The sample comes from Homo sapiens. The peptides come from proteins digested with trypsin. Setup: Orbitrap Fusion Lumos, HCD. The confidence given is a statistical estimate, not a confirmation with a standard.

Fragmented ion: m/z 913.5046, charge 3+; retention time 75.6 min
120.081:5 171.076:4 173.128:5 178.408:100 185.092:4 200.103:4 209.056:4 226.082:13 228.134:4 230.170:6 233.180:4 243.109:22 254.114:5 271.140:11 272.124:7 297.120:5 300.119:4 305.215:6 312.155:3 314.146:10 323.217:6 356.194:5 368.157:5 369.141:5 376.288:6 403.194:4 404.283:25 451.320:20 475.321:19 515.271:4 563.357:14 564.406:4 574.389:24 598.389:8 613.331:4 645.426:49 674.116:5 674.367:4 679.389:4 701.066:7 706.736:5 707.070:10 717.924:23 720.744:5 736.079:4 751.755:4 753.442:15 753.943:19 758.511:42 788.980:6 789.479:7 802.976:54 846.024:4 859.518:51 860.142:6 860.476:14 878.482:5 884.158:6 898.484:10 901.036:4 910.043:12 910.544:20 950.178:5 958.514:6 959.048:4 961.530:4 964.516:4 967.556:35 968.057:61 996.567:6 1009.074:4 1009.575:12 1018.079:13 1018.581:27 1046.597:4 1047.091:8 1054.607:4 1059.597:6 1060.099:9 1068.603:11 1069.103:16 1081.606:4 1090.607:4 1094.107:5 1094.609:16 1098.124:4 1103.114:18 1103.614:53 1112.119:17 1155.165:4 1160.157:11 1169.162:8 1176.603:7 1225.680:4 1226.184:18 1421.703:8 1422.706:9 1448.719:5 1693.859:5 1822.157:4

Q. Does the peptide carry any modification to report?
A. Yes, namely a TMTpro tag on the N-terminus.

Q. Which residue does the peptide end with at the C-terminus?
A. It is alanine (A).

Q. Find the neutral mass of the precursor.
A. Multiplying (m/z − 1.00728) by 3 gives a neutral mass of 2737.492 Da.

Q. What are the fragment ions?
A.
403.194 y4
404.283 b1 +[TMTpro]-V
475.321 b2 +A
574.389 b3 +V
645.426 b4 +A
758.511 b5 +I
563.357 b8^2 +PNR
717.924 b11^2 +PPD
753.442 b12^2 +A
802.976 b13^2 +V
859.518 b14^2 +L
910.043 b15^2 +T
967.556 b16^2 +D
1018.079 b17^2 +T
1068.603 b18^2 +T
1112.119 b19^2 +S
1225.680 b21^2 +LN
271.140 y3-H2O
272.124 y3-NH3
901.036 b15-H2O^2
959.048 b16-NH3^2
1009.074 b17-H2O^2
1009.575 b17-NH3^2
1059.597 b18-H2O^2
1060.099 b18-NH3^2
1103.114 b19-H2O^2
1103.614 b19-NH3^2
1160.157 b20-NH3^2
376.288 a1
200.103 internal QA
228.134 internal LN
243.109 internal NQ
314.146 internal NQA
356.194 internal LNQ
305.215 cleaved tag
753.943 b12^2+i
910.544 b15^2+i
968.057 b16^2+i
1018.581 b17^2+i
1069.103 b18^2+i

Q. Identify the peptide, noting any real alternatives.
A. [TMTpro]-VAVAIPNRPPDAVLTDTTSLNQAA
Conf.: 99%